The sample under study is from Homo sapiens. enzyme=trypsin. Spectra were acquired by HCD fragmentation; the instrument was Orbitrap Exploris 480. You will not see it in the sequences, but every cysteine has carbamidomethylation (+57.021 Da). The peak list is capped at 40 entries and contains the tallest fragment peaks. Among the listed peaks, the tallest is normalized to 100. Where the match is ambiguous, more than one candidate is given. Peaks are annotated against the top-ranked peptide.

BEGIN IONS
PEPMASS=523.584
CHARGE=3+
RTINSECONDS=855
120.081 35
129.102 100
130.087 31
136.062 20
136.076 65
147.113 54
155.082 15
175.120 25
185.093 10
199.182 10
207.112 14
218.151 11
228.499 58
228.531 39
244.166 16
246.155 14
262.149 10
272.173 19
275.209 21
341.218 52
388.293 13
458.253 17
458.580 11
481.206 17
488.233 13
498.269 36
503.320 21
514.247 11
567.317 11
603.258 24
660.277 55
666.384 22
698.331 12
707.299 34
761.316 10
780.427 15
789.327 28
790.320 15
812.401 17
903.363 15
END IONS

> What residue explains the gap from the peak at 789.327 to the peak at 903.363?
That is a gap of 114.036, so it matches asparagine (N) (residue mass 114.043).

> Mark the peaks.
y1 +K 147.11, y2 +K 275.21, y3 +I 388.29, y4 +D 503.32, y5 +Y 666.38, y6 +N 780.43, b4 488.23, b5 +D 603.26, b6 +G 660.28, b7 +E 789.33, b8 +N 903.36, y1-H2O 129.10, y1-NH3 130.09, b2-NH3++ 136.06, Imm-Y 136.08

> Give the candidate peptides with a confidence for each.
1. MRAEDGENYDIKK 99%

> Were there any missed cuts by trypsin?
After R2 and K12; 2 in total.